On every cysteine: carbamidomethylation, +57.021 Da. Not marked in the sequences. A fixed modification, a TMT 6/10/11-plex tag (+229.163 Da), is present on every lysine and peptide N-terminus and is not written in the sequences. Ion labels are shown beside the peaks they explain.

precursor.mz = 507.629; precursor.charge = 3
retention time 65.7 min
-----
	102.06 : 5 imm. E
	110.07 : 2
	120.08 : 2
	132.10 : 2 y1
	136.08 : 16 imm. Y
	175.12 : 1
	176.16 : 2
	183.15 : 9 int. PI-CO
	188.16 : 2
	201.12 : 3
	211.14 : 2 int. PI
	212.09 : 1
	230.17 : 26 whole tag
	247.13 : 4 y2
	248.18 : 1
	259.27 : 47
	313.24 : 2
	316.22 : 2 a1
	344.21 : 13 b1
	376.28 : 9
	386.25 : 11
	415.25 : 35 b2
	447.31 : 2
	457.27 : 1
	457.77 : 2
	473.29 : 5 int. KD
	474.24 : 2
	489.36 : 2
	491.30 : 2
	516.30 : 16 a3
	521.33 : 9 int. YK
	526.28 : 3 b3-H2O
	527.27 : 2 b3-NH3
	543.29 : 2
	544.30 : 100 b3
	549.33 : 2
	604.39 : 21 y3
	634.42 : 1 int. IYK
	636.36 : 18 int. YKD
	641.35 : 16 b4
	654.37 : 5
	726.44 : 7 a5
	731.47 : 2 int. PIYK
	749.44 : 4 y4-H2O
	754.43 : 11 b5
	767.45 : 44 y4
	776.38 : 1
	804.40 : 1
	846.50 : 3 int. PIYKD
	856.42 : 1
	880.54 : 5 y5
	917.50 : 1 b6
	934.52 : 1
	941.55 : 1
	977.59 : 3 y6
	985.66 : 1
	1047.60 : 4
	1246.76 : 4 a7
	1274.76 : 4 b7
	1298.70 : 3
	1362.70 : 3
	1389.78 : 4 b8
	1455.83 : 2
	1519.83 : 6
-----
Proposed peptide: NAEPIYKDL
Conf.: secure, 99%
Mods: only the fixed ones; Monoisotopic mass: 1519.8652 Da; Intensity explained: 75%; Cleavages seen: 8 of 8; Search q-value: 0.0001; From protein: Sporulation protein YpeB (ypeB, P38490); Location: 442-450; Species: Bacillus subtilis; Order not fixed by the main ion series: none

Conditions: organism=Bacillus subtilis PY79. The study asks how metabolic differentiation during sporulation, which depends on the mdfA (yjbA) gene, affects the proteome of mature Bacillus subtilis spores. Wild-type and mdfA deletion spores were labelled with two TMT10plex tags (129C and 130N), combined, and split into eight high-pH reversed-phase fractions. enzyme=trypsin. These spectra were measured on Orbitrap Fusion.